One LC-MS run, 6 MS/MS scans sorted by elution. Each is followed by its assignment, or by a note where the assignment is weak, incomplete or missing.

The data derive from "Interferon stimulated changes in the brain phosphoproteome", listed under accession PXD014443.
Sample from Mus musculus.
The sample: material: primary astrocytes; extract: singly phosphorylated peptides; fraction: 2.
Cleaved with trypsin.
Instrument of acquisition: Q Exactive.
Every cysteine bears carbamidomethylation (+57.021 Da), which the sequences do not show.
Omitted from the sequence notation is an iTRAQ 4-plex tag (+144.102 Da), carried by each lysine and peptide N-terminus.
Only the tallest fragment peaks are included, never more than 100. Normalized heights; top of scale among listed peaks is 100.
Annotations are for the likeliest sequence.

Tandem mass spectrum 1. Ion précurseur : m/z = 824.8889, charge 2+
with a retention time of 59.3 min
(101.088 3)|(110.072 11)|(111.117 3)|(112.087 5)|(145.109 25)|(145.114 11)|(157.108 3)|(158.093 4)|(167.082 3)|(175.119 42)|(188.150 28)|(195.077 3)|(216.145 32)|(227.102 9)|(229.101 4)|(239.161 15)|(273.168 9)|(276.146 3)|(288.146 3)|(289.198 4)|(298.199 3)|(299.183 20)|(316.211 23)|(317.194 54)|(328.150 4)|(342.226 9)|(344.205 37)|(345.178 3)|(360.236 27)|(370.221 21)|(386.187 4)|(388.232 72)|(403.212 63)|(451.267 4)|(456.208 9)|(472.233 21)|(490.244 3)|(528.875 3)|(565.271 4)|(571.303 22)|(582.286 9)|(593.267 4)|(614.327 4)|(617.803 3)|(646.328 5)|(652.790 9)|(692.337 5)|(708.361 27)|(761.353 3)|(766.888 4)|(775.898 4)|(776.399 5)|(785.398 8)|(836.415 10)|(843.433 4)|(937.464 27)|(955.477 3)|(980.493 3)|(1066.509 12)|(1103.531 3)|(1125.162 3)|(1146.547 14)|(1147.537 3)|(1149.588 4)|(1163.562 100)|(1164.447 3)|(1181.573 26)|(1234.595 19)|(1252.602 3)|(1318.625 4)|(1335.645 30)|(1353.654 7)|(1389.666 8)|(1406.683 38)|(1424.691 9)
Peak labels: y1 +R 175.119 | y3 +PM 403.212 | y4 +S 490.244 | b1 +A 216.145 | b2 +T 317.194 | b3 +A 388.232 | b5 +PQ(+0.98) 614.327 | y1-H2O 157.108 | y1-NH3 158.093 | y3-NH3 386.187 | y4-H2O 472.233 | y5-H2O 571.303 | y6-H2O 708.361 | y7-H2O 836.415 | y8-H3PO4 937.464 | y9-H3PO4 1066.509 | y10-H3PO4 1163.562 | y10-H3PO4^2 582.286 | y11-H3PO4 1234.595 | y11-H3PO4^2 617.803 | y12-H3PO4 1335.645 | b2-H2O 299.183 | b3-H2O 370.221 | a1 188.150 | a2 289.198 | a3 360.236 | p-H3PO4^2 775.898 | int. PQ(+0.98) 227.102 | int. PM 229.101 | H immonium 110.072 | R-NH3 immonium 112.087 | cleaved tag 145.109 | p-H3PO4^2 13C 776.399
Assignment: ATAPQ(+0.98)T(+79.97)QHVSPMR
ID confidence: 0.70
Lower-ranked matches: something unlisted (confidence 0.30)

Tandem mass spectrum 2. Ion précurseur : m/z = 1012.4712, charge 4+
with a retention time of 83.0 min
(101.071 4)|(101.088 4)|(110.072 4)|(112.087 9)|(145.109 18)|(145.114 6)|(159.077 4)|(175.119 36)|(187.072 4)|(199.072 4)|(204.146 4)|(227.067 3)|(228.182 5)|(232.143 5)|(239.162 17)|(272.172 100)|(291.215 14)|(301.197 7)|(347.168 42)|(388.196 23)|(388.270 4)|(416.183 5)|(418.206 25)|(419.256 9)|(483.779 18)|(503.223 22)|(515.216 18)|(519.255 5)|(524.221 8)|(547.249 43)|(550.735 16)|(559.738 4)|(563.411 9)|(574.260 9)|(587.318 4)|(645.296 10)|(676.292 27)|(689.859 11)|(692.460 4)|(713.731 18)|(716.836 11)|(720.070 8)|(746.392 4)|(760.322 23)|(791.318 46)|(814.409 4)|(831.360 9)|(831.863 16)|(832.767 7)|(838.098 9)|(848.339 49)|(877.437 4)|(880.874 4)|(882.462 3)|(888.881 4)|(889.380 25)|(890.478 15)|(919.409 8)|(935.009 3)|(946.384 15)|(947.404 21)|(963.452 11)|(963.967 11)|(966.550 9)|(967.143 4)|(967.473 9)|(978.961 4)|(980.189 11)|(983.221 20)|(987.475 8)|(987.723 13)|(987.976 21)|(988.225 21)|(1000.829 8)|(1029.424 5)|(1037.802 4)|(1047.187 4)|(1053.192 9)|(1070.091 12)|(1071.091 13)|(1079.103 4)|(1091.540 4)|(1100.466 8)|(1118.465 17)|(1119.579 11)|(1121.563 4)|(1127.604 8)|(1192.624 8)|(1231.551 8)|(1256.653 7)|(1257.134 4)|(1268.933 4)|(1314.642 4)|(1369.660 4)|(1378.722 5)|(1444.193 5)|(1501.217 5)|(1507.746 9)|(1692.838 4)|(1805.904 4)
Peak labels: y1 +R 175.119 | y2 +P 272.172 | y16^3 746.392 | b1 +S 232.143 | b2 +D 347.168 | b3 +A 418.206 | b4 +E 547.249 | b5 +E 676.292 | b6 +D 791.318 | b7 +G 848.339 | b8 +V 947.404 | y7-H3PO4^2 419.256 | y8-H3PO4 966.550 | y8-H3PO4^2 483.779 | y14-H3PO4^2 890.478 | y16-H3PO4^2 1070.091 | y17-H3PO4^2 1127.604 | y19-H3PO4^2 1256.653 | a1 204.146 | a4 519.255 | a8 919.409 | p-H3PO4^4 987.475 | int. TG 159.077 | int. DA 187.072 | int. PKAEED 814.409 | Q immonium 101.071 | R-NH3 immonium 112.087 | cleaved tag 145.109 | p-H3PO4^4 13C 987.723 | p-H3PO4^4 13C2 987.976 | p-H3PO4^4 13C3 988.225
Assignment: SDAEEDGVTGSQDEEDSKPKAEEDEILNRS(+79.97)PR as its M+2 isotope
ID confidence: 0.99

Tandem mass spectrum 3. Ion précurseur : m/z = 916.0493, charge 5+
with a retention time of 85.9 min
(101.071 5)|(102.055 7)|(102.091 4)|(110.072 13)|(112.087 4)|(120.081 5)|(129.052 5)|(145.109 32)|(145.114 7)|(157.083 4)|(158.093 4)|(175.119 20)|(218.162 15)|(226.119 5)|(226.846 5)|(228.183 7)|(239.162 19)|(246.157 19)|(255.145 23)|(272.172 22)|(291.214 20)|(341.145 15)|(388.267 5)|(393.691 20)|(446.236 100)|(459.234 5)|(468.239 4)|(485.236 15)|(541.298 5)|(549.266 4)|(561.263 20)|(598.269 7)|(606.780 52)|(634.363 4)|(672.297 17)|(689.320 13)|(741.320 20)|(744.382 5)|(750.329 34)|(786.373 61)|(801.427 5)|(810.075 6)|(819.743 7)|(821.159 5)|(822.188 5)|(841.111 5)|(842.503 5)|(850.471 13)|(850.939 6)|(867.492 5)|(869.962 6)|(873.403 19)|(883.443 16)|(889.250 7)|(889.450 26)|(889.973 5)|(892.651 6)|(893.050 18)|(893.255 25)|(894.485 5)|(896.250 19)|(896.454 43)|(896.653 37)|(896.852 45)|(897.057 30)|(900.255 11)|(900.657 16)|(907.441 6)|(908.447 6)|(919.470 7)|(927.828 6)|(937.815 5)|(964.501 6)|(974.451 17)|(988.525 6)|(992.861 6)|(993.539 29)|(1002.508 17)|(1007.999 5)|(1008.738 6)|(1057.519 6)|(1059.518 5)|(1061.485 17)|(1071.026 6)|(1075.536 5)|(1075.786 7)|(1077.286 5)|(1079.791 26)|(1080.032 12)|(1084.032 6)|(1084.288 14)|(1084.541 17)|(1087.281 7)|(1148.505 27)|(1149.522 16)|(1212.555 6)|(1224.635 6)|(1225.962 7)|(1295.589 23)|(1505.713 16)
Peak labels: y1 +R 175.119 | y2 +P 272.172 | y4 +SS 446.236 | y5 +D 561.263 | y6 +Q 689.320 | y7 +P 786.373 | y7^2 393.691 | y8 +S 873.403 | y9 +T 974.451 | y10 +S 1061.485 | y11 +S 1148.505 | y12 +F 1295.589 | y14 +PL 1505.713 | y17^2 +PEK 1002.508 | y23^3 993.539 | b1 +T 246.157 | b6^2 485.236 | b7^2 +Q 549.266 | b8 +D 1212.555 | b8^2 606.780 | b9^2 +M 672.297 | y1-NH3 158.093 | y2-NH3 255.145 | b8-NH3^2 598.269 | b11-H3PO4^2 750.329 | a1 218.162 | a3 541.298 | p-H3PO4^5 896.250 | int. PQ 226.119 | int. PQD 341.145 | Q immonium 101.071 | E immonium 102.055 | H immonium 110.072 | R-NH3 immonium 112.087 | F immonium 120.081 | cleaved tag 145.109 | p-H3PO4^5 13C 896.454 | p-H3PO4^5 13C2 896.653 | p-H3PO4^5 13C3 896.852
Assignment: TWHERDQDMSS(+79.97)PTTMKKPEKPLFSSTSPQDSSPR as its M+1 isotope
ID confidence: 0.80
Lower-ranked matches: TWHERDQDMS(+79.97)SPTTMKKPEKPLFSSTSPQDSSPR as its M+1 isotope (confidence 0.15)

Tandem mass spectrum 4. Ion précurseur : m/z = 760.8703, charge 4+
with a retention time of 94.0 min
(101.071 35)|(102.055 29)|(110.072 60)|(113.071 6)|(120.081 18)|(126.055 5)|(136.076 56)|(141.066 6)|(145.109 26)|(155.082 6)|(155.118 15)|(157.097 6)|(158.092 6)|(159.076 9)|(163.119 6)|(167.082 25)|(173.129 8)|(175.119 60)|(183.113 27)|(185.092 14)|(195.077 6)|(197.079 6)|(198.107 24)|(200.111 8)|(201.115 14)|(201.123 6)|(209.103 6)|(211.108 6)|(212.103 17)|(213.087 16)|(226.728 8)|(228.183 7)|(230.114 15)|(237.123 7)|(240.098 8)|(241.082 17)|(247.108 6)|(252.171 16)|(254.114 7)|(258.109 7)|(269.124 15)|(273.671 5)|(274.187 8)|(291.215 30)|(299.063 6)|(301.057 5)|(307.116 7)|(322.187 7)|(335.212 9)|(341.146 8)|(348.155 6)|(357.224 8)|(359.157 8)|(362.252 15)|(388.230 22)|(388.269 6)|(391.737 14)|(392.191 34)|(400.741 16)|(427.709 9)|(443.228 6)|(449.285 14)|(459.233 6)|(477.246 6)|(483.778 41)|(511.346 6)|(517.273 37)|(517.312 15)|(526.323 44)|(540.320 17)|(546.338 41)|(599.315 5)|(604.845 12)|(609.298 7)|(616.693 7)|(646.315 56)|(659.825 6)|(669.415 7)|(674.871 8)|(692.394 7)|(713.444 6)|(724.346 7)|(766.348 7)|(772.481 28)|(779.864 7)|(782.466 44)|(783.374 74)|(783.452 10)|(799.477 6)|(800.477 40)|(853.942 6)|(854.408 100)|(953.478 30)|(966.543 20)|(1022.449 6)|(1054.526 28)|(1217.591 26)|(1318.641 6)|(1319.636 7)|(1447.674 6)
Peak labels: y1 +R 175.119 | y2 +V 274.187 | y3 +N 388.230 | y4 +E 517.273 | y5 +E 646.315 | y6 +H 783.374 | y6^2 392.191 | y7 +A 854.408 | y7^2 427.709 | y8 +V 953.478 | y8^2 477.246 | y9 +T 1054.526 | y10 +Y 1217.591 | y10^2 609.298 | y11 +T 1318.641 | y11^2 659.825 | y12 +E 1447.674 | y12^2 724.346 | b3 +RPL 511.346 | b5 +TT 713.444 | b5^2 357.224 | b6 +S 800.477 | b6^2 400.741 | y1-NH3 158.092 | y6-NH3 766.348 | y13-NH3^2 779.864 | b6-H2O 782.466 | b6-NH3 783.452 | b6-H2O^2 391.737 | b8-H3PO4 966.543 | b8-H3PO4^2 483.778 | b9-H3PO4^2 540.320 | b10-H3PO4^2 604.845 | a6 772.481 | int. GT-H2O 141.066 | int. SP-CO 157.097 | int. GT 159.076 | int. SP-H2O 167.082 | int. TV-CO 173.129 | int. TV-H2O 183.113 | int. SP 185.092 | int. TV 201.123 | int. AH 209.103 | int. TQ-H2O 212.103 | int. TQ 230.114 | int. QE-H2O 240.098 | int. QE 258.109 | int. TQE-H2O 341.146 | int. TQE 359.157 | Q immonium 101.071 | E immonium 102.055 | H immonium 110.072 | Y immonium 136.076 | cleaved tag 145.109 | y11 13C 1319.636
Assignment: RPLTTSPS(+79.97)LEGTQETYTVAHEENVR as its M+1 isotope
ID confidence: 0.95

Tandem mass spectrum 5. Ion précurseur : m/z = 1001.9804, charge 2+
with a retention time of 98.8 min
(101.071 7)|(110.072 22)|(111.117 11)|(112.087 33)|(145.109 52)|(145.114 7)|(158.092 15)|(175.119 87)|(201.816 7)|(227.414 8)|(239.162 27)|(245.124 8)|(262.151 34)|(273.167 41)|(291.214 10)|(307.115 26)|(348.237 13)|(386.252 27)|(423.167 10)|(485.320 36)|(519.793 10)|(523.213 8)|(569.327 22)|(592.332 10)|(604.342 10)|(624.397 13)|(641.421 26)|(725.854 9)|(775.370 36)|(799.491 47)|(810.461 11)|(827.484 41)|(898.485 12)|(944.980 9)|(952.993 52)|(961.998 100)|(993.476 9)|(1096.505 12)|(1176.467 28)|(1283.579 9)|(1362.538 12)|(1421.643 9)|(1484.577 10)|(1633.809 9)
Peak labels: y1 +R 175.119 | y2 +S 262.151 | b1 +Q 273.167 | b2 +L 386.252 | b3 +V 485.320 | b4 +R 641.421 | b6 +GE 827.484 | b8^2 +PN 519.793 | b9^2 +V 569.327 | y1-NH3 158.092 | y2-NH3 245.124 | b4-NH3 624.397 | b6-NH3 810.461 | a6 799.491 | Q immonium 101.071 | R-NH3 immonium 112.087 | cleaved tag 145.109
Assignment: QLVRGEPNVS(+79.97)YICSR as its M+1 isotope
ID confidence: 0.45
Lower-ranked matches: QLVRGEPNVSY(+79.97)ICSR as its M+1 isotope (confidence 0.30); QLVRGEPN(+0.98)VS(+79.97)YICSR (confidence 0.10)

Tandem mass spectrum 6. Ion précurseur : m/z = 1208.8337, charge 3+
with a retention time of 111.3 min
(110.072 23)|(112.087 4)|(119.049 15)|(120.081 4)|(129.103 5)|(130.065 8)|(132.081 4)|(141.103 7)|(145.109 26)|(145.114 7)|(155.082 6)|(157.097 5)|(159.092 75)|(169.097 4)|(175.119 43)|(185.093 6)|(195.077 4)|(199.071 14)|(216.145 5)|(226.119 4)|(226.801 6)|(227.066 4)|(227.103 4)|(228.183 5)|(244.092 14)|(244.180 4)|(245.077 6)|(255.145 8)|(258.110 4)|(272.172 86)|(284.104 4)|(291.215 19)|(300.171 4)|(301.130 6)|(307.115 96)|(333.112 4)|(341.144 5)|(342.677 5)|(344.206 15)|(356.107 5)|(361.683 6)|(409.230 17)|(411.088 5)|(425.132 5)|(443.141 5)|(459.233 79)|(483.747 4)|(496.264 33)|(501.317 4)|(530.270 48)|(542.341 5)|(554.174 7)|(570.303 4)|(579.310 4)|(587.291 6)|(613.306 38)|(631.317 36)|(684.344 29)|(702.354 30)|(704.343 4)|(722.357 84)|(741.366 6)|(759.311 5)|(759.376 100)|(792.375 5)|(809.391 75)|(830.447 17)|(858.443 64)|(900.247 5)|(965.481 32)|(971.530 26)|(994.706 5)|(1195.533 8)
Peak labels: y1 +R 175.119 | y2 +P 272.172 | y3 +H 409.230 | y4 +S 496.264 | y6 +PE 722.357 | y6^2 361.683 | y7 +S 809.391 | y9 +GV 965.481 | y11 +DD 1195.533 | b1 +A 216.145 | b2 +Q 344.206 | b3 +D 459.233 | b4 +A 530.270 | b5 +T 631.317 | b6 +A 702.354 | b7 +G 759.376 | b8 +V 858.443 | b9 +L 971.530 | y2-NH3 255.145 | y6-H2O 704.343 | b5-H2O 613.306 | b6-H2O 684.344 | b7-H2O 741.366 | a8 830.447 | int. GV-CO 129.103 | int. GV 157.097 | int. SP 185.093 | int. ED-H2O 227.066 | int. PE 227.103 | int. QD 244.092 | int. ED 245.077 | int. LW 300.171 | int. WN 301.130 | H immonium 110.072 | R-NH3 immonium 112.087 | W immonium 159.092 | cleaved tag 145.109
Assignment: AQDATAGVLWNEEDT(+79.97)DEDEDDDGVSPESHPR as its M+1 isotope
ID confidence: 0.90
Lower-ranked matches: AQDATAGVLWN(+0.98)EEDT(+79.97)DEDEDDDGVSPESHPR (confidence 0.05)